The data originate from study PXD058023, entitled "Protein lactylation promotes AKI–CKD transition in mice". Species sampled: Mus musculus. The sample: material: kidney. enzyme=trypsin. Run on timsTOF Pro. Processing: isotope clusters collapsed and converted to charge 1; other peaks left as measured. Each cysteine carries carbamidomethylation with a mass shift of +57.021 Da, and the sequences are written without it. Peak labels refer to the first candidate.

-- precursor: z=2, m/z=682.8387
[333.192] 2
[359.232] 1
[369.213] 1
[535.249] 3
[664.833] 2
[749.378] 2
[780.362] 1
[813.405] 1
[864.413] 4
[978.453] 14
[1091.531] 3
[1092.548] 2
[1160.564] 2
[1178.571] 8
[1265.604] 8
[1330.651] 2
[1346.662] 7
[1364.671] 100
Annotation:
m/z 333.19: y(2)
m/z 369.21: b(4)-H2O
m/z 535.25: y(4)
m/z 749.38: y(5)
m/z 813.41: b(7)-NH3
m/z 864.41: y(6)
m/z 978.45: y(7)
m/z 1091.53: y(8)
m/z 1160.56: y(9)-H2O
m/z 1178.57: y(9)
m/z 1265.60: y(10)
m/z 1364.67: p
Top hit: VSSINDK[+86.0368]SDWK
Match probability: 0.90
Mods: hydroxyisobutyrylation on K7 | Theoretical neutral mass: 1363.6620 Da | Error: +0.7 ppm | Intensity explained: 91% | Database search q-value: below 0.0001 | Protein: Unconventional myosin-Ic (Myo1c, Q9WTI7) | Position in protein: 275-285 | Measured neutral mass: 1363.663 Da | Order not shown by the fragments: S8-D9, W10-K11